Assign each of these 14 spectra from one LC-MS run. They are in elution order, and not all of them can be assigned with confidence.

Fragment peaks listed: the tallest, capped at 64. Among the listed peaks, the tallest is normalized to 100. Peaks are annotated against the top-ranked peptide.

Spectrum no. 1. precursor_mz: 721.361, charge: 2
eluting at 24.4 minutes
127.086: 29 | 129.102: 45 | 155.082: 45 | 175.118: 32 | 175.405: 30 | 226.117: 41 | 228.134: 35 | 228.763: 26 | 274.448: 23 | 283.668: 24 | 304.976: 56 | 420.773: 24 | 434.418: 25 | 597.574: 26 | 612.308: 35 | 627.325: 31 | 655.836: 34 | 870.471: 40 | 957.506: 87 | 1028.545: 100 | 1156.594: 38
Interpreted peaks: none
Match: none found

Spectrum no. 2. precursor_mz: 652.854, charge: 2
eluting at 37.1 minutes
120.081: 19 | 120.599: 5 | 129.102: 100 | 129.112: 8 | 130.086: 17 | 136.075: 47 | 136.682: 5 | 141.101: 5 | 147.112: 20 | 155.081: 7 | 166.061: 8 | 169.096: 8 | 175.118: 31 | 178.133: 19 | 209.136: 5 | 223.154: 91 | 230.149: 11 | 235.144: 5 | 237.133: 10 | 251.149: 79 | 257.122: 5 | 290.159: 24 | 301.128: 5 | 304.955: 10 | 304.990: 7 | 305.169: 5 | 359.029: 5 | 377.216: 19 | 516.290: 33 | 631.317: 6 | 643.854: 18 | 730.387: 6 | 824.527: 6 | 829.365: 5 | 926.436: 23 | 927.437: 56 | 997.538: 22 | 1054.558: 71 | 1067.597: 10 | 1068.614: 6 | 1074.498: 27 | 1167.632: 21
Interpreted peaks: none
Match: none found

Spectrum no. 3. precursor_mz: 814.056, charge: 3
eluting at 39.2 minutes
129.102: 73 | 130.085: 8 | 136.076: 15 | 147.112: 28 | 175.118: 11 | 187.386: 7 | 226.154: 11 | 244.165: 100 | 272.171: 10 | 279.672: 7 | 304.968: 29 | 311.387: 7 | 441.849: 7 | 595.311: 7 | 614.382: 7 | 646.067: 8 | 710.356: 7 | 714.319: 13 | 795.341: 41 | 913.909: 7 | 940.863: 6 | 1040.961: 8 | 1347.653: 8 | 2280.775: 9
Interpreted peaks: 147.112 is y1 +K; 244.165 is y2 +P; 614.382 is y6; 595.311 is y11 2+; 129.102 is y1-H2O; 130.085 is y1-NH3; 226.154 is y2-H2O; 1040.961 is b20-NH3 2+; 136.076 is Y immonium
Match: KLEESC(+57.02)SGSVSSTYSHSALSVPK
Est. probability: 0.60
Could also be: anything else, probability 0.40

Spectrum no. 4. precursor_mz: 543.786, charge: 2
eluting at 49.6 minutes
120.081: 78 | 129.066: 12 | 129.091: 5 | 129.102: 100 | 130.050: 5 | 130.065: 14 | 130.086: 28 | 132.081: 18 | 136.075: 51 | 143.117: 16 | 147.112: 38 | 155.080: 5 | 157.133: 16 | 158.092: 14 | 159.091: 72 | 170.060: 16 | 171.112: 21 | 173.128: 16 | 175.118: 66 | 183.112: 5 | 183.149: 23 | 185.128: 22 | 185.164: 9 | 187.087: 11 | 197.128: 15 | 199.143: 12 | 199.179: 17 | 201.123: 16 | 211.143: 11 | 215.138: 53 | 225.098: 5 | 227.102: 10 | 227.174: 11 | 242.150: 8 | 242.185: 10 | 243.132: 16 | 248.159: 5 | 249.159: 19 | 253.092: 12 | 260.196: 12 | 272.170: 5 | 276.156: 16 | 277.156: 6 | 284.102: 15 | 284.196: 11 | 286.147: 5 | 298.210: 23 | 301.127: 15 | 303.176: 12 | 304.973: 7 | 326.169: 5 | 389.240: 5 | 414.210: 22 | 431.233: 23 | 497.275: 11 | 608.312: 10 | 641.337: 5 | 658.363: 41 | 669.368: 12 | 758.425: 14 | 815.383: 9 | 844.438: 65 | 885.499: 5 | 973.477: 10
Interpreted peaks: 175.118 is y1 +R; 303.176 is y2 +Q; 431.233 is y3 +Q; 658.363 is y5 +NL; 844.438 is y6 +W; 973.477 is y7 +E; 243.132 is b2 +LE; 158.092 is y1-NH3; 286.147 is y2-NH3; 414.210 is y3-NH3; 641.337 is y5-NH3; 215.138 is a2; 159.091 is W immonium
Match: LEWNLQQR
Est. probability: 0.90

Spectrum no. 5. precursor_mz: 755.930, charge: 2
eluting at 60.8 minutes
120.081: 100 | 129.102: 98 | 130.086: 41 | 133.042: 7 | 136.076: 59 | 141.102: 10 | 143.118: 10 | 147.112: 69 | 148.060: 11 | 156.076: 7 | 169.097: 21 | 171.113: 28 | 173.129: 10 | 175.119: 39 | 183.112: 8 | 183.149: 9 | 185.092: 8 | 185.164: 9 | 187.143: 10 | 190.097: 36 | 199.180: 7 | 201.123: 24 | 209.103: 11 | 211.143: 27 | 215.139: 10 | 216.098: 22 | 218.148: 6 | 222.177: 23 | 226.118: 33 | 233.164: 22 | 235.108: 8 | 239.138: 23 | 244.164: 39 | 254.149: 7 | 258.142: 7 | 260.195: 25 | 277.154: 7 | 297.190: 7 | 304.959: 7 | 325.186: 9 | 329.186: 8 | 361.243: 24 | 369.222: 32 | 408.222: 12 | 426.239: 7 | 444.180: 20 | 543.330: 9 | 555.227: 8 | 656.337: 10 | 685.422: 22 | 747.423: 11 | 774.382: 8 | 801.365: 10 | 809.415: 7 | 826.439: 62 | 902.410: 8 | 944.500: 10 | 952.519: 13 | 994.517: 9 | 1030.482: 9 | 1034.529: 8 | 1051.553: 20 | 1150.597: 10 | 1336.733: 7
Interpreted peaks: none
Match: not identified

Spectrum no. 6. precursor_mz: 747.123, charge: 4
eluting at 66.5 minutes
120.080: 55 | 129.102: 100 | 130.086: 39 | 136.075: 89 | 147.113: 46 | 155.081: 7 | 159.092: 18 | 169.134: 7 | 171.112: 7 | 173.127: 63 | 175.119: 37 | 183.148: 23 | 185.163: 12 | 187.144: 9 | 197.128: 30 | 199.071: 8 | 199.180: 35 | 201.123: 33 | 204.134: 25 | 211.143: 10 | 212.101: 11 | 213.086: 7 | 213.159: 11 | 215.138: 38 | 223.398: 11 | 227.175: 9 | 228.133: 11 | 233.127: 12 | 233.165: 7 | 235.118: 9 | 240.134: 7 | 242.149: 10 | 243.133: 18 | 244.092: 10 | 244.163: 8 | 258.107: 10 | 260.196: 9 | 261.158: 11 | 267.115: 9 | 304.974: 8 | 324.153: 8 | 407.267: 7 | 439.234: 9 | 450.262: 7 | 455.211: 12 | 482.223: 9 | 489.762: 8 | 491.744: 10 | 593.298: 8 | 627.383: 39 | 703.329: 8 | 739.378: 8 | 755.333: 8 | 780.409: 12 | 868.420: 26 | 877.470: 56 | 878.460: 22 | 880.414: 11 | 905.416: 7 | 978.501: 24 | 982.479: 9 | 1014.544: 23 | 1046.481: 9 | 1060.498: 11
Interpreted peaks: none
Match: no confident match

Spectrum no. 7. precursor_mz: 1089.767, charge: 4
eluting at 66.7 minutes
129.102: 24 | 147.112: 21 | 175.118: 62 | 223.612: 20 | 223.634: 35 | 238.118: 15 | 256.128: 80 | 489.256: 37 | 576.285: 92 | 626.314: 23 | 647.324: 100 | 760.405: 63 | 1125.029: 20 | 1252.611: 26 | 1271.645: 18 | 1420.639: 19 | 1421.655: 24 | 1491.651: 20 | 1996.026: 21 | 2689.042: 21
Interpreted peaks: none
Match: unidentified

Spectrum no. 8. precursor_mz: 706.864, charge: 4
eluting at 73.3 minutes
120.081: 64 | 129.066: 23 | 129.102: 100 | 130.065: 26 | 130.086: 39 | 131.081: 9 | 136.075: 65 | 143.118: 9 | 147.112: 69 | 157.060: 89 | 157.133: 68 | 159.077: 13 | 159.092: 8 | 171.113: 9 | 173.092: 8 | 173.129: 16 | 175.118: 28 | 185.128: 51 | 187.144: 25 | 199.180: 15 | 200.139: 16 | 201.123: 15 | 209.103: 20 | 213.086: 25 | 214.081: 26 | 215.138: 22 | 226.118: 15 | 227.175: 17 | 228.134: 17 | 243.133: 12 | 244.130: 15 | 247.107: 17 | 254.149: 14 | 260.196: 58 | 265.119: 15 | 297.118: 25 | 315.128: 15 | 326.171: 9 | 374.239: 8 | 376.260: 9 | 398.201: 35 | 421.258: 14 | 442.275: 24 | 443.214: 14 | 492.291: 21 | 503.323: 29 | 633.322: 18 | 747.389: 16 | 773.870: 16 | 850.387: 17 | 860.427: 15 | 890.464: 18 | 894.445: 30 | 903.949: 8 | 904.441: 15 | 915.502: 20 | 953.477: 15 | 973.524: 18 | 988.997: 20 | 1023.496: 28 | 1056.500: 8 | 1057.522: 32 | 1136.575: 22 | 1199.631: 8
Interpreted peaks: none
Match: none found

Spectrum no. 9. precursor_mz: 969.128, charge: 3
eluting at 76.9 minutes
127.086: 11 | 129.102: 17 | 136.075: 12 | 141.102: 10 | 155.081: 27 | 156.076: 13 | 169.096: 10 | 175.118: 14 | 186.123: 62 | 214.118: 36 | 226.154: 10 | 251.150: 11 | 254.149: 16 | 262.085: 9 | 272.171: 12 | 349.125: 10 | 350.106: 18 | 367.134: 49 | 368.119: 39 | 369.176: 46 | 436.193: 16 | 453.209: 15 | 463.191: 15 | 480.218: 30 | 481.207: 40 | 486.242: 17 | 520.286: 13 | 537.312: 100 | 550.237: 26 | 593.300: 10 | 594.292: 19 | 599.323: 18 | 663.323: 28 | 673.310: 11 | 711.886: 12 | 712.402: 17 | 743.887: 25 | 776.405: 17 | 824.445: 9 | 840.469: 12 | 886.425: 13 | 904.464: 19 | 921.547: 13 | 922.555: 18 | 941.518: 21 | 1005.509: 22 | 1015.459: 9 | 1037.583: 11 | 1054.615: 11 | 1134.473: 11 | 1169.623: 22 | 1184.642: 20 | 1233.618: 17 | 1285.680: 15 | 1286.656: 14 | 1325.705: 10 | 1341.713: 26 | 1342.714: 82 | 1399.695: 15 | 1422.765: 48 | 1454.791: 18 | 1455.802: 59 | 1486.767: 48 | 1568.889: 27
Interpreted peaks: none
Match: no confident match

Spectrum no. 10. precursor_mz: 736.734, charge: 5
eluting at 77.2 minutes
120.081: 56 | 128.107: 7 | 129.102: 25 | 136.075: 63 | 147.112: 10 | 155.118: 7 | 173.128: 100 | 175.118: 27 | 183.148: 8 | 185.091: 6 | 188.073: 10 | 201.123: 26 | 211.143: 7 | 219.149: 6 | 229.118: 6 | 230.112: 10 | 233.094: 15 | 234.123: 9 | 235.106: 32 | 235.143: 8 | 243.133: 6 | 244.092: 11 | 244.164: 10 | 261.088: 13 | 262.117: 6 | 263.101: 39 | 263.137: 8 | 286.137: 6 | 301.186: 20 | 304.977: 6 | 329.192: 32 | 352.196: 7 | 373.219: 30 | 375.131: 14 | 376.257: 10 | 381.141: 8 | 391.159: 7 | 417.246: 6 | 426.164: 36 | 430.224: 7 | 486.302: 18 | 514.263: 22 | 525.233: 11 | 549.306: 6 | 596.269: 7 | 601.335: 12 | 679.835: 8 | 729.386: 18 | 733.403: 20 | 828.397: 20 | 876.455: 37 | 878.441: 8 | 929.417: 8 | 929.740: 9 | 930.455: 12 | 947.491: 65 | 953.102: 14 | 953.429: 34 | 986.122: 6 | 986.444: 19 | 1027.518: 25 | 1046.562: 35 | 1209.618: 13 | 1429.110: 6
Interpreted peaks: none
Match: unknown
Several fragments fit a peptide of similar m/z: DFYVAFQDLPTR (2+, m/z 736.36): 175.118 is y1; 263.101 is b2; 373.219 is y3; 426.164 is b3; 486.302 is y4; 525.233 is b4; 596.269 is b5; 601.335 is y5; 729.386 is y6; 876.455 is y7; 947.491 is y8; 1046.562 is y9; 1209.618 is y10

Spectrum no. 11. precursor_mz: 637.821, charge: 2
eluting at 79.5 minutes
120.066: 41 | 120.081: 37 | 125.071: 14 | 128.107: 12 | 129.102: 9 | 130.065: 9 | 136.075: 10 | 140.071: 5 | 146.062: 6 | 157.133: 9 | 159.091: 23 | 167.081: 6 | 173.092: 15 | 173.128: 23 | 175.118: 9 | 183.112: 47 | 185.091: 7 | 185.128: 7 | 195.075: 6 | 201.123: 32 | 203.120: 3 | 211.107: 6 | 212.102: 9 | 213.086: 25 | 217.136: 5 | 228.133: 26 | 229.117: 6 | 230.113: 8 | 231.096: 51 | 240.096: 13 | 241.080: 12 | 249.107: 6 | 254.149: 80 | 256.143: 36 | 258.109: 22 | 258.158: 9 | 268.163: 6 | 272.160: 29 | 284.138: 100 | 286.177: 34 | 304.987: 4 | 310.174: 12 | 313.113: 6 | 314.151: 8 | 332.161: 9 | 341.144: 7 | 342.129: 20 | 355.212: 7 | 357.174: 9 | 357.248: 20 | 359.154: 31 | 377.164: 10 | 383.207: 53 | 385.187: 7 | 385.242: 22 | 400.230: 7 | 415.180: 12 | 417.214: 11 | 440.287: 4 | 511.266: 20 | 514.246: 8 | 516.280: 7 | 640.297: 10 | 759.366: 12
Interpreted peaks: none
Match: unknown

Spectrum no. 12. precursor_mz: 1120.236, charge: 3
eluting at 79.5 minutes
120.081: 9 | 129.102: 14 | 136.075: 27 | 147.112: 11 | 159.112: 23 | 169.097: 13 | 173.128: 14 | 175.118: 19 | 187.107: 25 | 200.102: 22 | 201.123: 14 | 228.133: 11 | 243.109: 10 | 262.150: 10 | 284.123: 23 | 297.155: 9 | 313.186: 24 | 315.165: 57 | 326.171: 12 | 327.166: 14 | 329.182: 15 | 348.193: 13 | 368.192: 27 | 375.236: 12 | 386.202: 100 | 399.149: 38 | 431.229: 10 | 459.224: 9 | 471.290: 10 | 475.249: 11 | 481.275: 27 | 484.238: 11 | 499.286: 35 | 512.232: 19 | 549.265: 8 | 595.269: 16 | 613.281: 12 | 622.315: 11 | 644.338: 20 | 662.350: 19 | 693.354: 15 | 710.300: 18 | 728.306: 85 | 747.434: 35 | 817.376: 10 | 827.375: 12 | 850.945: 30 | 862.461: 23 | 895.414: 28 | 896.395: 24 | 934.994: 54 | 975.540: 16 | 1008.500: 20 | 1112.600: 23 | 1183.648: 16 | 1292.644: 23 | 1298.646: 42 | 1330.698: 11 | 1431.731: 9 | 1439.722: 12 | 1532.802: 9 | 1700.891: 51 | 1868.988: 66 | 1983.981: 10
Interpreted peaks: none
Match: no confident match

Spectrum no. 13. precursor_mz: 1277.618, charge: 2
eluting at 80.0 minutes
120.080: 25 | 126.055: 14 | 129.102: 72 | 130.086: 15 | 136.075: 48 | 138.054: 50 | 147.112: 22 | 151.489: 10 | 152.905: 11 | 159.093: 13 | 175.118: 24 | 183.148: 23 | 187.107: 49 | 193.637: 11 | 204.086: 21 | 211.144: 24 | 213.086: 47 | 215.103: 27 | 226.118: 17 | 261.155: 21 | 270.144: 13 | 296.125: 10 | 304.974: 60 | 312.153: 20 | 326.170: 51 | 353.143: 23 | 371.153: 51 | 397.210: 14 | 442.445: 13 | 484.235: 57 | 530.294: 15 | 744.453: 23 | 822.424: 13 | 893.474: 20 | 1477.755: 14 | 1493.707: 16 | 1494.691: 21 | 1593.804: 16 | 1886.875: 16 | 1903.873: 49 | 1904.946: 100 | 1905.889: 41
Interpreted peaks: none
Match: no reliable match

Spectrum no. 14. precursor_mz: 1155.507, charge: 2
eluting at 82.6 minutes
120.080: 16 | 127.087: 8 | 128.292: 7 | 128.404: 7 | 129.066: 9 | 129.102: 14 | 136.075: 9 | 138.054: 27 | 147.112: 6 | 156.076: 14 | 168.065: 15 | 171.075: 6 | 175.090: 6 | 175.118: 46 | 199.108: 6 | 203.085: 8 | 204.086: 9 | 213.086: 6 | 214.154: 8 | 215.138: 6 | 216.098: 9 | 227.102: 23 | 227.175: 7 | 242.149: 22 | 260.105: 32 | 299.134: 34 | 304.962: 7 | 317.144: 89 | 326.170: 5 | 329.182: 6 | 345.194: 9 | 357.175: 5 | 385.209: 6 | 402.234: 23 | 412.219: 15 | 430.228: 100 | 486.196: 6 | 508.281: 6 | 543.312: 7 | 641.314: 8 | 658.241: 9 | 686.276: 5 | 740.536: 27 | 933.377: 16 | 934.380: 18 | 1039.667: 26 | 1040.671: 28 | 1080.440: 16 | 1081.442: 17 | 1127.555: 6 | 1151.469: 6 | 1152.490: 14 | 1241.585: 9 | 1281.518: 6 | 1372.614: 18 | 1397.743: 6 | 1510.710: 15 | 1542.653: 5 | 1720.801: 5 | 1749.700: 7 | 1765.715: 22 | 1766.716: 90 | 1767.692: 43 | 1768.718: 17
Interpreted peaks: none
Match: none found

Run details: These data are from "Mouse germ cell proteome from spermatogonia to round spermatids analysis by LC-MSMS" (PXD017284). The sample under study is from Mus musculus. Conditions of this sample: material: male germ cells; fraction: fraction 3. Digestion protease: trypsin. Mass spectrometer: Q Exactive HF. Fragmentation method: HCD.